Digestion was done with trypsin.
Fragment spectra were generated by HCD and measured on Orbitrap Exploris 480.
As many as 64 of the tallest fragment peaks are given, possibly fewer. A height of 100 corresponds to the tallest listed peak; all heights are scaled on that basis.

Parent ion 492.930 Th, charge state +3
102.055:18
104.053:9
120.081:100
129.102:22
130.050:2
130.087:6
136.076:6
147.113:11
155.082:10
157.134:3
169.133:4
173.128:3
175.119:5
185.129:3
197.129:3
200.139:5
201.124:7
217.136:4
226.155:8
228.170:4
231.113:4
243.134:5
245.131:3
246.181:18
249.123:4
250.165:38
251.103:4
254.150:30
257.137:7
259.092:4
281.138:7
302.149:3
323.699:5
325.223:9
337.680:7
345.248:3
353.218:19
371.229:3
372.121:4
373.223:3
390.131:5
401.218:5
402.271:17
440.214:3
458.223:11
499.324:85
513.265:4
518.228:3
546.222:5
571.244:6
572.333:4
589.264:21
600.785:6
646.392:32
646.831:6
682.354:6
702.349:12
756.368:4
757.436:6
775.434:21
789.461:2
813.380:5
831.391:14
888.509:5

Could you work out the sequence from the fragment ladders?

The precursor's neutral mass is 1475.768 Da, given m/z 492.930 and charge 3+.

y series read C-terminus first; origin at water plus a proton (19.018):
y1 147.113: +128.095 = K
y2 246.181: +99.068 = V
y3 345.248: +99.067 = V
y4 402.271: +57.023 = G
y5 499.324: +97.053 = P
y6 646.392: +147.068 = F
y7 775.434: +129.042 = E
Step from the final y ion to the whole peptide (MH+): 701.34 = an unresolved gap

b ladder, starting at 1.007 for a proton, read from the N-terminus:
b2 200.139: +199.132 = maybe A + K; order not shown
b4 458.223: +258.084 = a gap consistent with E + E
b5 589.264: +131.041 = M
b6 702.349: +113.085 = L/I
b7 831.391: +129.042 = E

Result: [gap 199.132][gap 258.084]MLEFPGVVK, incomplete where a mass is shown. I and L are not distinguished.

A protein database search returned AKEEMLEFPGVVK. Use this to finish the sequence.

AK weighs 199.132, for the gap of 199.132.
EE weighs 258.085, for the gap of 258.084.
Whole peptide: calculated 1475.769 Da, measured 1475.768.

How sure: 99%
Marked peaks:
* 120.081 = Imm-F
* 499.324 = y5
* 250.165 = y5^2+
* 646.392 = y6
* 254.150 = internal PGV
* 129.102 = y1-H2O
* 775.434 = y7
* 589.264 = b5
* 353.218 = internal PGVV
* 102.055 = Imm-E
* 246.181 = y2
* 402.271 = y4
* 831.391 = b7
* 702.349 = b6
* 147.113 = y1
* 458.223 = b4
* 155.082 = internal PG
* 104.053 = Imm-M
* 130.087 = y1-NH3
* 200.139 = b2
* 390.131 = internal EEM
* 323.699 = y6^2+
* 813.380 = b7-H2O
* 243.134 = internal LE
* 401.218 = internal FPGV
* 372.121 = internal EEM-H2O
* 217.136 = internal ML-CO
* 259.092 = internal EE
* 228.170 = y2-H2O
* 245.131 = internal ML
* 345.248 = y3
* 440.214 = b4-H2O
* 518.228 = internal KEEM
* 173.128 = y3^2+
* 302.149 = internal FPG